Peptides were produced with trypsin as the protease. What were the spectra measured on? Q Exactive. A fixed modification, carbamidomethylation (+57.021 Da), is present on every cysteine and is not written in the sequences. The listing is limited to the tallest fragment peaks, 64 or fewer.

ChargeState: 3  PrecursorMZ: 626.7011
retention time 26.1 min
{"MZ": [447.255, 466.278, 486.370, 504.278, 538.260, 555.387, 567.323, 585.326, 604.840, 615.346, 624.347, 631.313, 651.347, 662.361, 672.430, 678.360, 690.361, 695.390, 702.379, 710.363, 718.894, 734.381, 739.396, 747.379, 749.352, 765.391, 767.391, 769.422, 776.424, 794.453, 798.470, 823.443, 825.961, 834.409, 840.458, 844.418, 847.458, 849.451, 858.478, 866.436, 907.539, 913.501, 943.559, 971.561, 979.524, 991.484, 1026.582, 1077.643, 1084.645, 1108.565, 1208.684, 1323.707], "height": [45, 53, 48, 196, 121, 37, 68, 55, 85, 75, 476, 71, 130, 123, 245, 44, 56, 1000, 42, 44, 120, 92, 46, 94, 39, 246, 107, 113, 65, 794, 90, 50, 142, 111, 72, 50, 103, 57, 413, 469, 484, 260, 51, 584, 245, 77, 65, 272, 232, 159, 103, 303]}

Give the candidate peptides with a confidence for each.
KVITLDMGLLVAGTKYR (0.99)

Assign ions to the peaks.
466.278: y3+
555.387: b5+
567.323: y4+
604.840: y11++
624.347: y5+
662.361: y12++
678.360: y6-NH3+
695.390: y6+
718.894: y13++
769.422: y14++
794.453: y7+
825.961: y15++
840.458: b8-H2O+
858.478: b8+
907.539: y8+
943.559: a9+
971.561: b9+
1077.643: y10+
1084.645: b10+
1208.684: y11+
1323.707: y12+

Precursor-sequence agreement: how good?
Error in ppm: +0.3 (calculated m/z 626.7009).

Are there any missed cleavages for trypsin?
Uncut after K1 and K15; total 2.